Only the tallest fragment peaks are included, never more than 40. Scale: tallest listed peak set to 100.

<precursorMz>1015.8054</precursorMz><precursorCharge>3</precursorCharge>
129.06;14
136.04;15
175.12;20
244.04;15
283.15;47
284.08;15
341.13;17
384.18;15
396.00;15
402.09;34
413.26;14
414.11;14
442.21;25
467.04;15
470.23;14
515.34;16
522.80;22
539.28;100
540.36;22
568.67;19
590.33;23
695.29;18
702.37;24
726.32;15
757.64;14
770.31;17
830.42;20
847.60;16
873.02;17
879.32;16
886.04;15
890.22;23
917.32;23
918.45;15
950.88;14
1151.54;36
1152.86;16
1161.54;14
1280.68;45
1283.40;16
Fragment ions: none
Assignment: none found
Precursor neutral mass: 3044.394 Da

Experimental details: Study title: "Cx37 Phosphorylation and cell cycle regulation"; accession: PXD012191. Sample from Mus musculus. Cx37 immunoprecipitated (anti-V5 or anti-Cx37), SDS-PAGE, Coomassie band excised, in-gel trypsin digestion, C18 desalting; nanoLC on 50 cm EASY-Spray C18, positive ESI, Orbitrap Fusion Lumos MS/MS. What were the spectra measured on? Orbitrap Fusion Lumos. Fragments were measured at unit resolution, so match them within 0.5 m/z.